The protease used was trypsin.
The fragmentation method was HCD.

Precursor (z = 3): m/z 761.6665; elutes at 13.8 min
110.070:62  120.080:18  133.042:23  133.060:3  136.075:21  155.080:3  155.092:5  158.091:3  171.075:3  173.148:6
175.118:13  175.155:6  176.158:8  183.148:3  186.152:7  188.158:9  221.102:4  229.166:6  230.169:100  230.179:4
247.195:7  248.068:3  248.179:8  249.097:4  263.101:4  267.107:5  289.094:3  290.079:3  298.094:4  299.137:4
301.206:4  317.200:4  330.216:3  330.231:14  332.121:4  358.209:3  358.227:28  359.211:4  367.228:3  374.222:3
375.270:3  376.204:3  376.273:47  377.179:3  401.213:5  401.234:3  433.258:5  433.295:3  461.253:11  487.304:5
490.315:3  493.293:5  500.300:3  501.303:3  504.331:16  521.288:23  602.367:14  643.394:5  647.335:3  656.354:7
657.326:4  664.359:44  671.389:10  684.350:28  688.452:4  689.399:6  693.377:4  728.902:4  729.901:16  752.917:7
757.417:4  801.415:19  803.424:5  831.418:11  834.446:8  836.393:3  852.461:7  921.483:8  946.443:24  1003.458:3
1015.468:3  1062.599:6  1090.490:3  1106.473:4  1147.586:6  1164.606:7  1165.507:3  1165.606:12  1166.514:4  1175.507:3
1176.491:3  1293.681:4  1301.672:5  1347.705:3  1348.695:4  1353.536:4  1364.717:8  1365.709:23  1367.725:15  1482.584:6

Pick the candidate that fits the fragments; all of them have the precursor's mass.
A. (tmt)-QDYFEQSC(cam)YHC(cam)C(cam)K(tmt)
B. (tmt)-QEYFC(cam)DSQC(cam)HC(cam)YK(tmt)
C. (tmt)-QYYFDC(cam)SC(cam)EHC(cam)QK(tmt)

Final answer: C, (tmt)-QYYFDC(cam)SC(cam)EHC(cam)QK(tmt). b and y ions matched: 2 for A, 2 for B and 14 for C.

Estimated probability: 99%
Assigned peaks: intact tag (230.169) | imm H (110.070) | y1 (376.273) | y3 (664.359) | b3 (684.350) | b1 (358.227) | b5 (946.443) | b2 (521.288) | imm C(cam) (133.042) | imm Y (136.075) | y4 (801.415) | imm F (120.080) | y2 (504.331) | a1 (330.231) | b4 (831.418) | a3 (656.354) | b9 (1482.584) | y2-NH3 (487.304) | a2 (493.293) | a4 (803.424) | y4^2+ (401.213) | internal EH (267.107) | b8 (1353.536) | internal EH-H2O (249.097) | b6 (1106.473) | internal HC(cam) (298.094) | internal FD (263.101) | internal C(cam)S (248.068) | y6 (1090.490) | internal C(cam)Q (289.094) | internal C(cam)E (290.079) | y3-NH3 (647.335)